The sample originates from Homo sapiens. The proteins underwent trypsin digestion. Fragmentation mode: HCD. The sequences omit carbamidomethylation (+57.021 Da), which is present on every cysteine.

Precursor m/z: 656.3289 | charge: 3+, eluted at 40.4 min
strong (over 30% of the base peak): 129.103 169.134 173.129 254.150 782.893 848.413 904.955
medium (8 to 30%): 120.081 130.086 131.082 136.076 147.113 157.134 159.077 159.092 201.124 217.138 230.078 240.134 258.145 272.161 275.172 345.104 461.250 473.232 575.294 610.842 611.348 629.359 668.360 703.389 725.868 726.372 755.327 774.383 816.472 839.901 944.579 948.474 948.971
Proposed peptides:
- ASLMNDDFEKIKNWQK (99%)
Modifications: none; Calculated monoisotopic mass: 1965.9618 Da; Error: +1.5 ppm; Source protein: Protein kinase C and casein kinase substrate in neurons protein 2 (PACSIN2, Q9UNF0); Position in protein: 102-117; Taxon: Homo sapiens; Residues whose order the peaks leave open: F8-K10
Labelled peaks:
mz,ion
147.113,y1
275.172,y2
461.250,y3
575.294,y4
703.389,y5
816.472,y6
610.842,y9²⁺
668.360,y10²⁺
725.868,y11²⁺
782.893,y12²⁺
848.413,y13²⁺
904.955,y14²⁺
948.474,y15²⁺
159.077,b2
272.161,b3
129.103,y1-H2O
130.086,y1-NH3
258.145,y2-NH3
774.383,y12-NH3²⁺
839.901,y13-NH3²⁺
254.150,b3-H2O
131.082,a2
173.129,internal SL-CO
201.124,internal SL
230.078,internal ND
345.104,internal NDD
120.081,F immonium
159.092,W immonium
611.348,y9²⁺ isotope
726.372,y11²⁺ isotope
948.971,y15²⁺ isotope